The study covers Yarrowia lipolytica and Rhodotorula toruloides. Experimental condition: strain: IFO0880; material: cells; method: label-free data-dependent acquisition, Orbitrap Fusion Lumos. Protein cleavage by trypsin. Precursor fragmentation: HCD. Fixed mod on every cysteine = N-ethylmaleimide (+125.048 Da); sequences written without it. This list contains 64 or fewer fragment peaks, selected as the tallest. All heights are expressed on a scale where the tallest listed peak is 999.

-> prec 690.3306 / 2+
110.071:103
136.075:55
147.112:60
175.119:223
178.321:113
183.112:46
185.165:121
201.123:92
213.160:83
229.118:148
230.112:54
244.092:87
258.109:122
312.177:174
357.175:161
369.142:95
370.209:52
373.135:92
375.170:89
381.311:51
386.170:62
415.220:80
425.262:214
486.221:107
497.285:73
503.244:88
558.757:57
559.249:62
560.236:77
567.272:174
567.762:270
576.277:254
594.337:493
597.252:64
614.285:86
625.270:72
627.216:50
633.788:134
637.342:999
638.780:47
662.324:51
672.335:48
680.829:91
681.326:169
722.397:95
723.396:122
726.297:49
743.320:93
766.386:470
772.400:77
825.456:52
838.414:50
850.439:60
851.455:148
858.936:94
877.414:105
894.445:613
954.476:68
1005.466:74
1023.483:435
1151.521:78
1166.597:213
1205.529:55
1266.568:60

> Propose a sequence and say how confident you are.
LDQEQEPDLHR
How sure: confident

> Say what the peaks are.
175.12 y1 | 312.18 y2 | 425.26 y3 | 637.34 y5 | 766.39 y6 | 894.45 y7 | 1023.48 y8 | 576.28 y9++ | 1266.57 y10 | 633.79 y10++ | 229.12 b2 | 357.18 b3 | 486.22 b4 | 614.29 b5 | 743.32 b6 | 1205.53 b10 | 877.41 y7-NH3 | 1005.47 y8-H2O | 503.24 y8-H2O++ | 567.27 y9-H2O++ | 567.76 y9-NH3++ | 625.27 y10-NH3++ | 597.25 b5-NH3 | 726.30 b6-NH3 | 201.12 a2 | 681.33 precursor-H2O++ | 230.11 internal QE-CO | 244.09 internal DQ | 258.11 internal QE | 373.14 internal DQE | 110.07 Imm-H